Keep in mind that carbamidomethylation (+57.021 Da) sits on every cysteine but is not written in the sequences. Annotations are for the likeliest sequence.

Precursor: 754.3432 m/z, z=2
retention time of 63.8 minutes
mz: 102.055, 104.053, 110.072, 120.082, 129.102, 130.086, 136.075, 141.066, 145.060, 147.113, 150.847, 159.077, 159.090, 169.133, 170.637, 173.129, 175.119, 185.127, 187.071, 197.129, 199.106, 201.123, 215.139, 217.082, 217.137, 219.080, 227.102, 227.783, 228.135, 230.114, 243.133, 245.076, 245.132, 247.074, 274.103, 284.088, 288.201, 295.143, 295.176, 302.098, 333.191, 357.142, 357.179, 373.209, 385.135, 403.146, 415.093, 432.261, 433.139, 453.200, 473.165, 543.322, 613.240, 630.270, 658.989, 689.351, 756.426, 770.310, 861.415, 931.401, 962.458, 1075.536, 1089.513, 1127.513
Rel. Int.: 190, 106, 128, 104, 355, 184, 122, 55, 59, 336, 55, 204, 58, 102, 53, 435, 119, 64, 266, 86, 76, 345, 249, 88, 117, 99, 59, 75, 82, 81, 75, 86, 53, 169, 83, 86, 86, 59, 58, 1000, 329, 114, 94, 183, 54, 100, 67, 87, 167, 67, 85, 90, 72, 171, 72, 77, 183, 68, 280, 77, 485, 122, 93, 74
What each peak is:
ion	m/z
imm E	102.06
imm M	104.05
y1-H2O	129.10
y1-NH3	130.09
y1	147.11
a2	159.08
imm W	159.09
b2	187.07
int. LT-H2O	197.13
int. LT	215.14
int. DE-CO	217.08
int. ML-CO	217.14
int. DM-CO	219.08
int. QV	228.14
int. DE	245.08
int. ML	245.13
int. DM	247.07
a3	274.10
b3-H2O	284.09
b3	302.10
y2	333.19
int. EQV	357.18
int. TGDE	403.15
y3	432.26
b4	433.14
y7	861.42
y8	962.46
y9	1075.54
Peptide candidates: {"DADMLTGDEQVWK": 0.99}
Modifications: none; Formula: C64H98N16O24S; Calculated mass: 1506.6661 Da; Precursor mass error: +3.8 ppm; Share of listed intensity explained: 60%; Bonds covered: 8 of 12; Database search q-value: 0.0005; Species: Homo sapiens; Observed mass: 1506.672 Da

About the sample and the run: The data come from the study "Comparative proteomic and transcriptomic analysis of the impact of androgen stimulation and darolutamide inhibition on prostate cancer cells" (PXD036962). The sample derives from Homo sapiens. Conditions of this sample: strain: VCaP; material: prostate cancer cell line. Proteolysis was carried out with trypsin. Spectra were recorded on Q Exactive Plus using HCD fragmentation.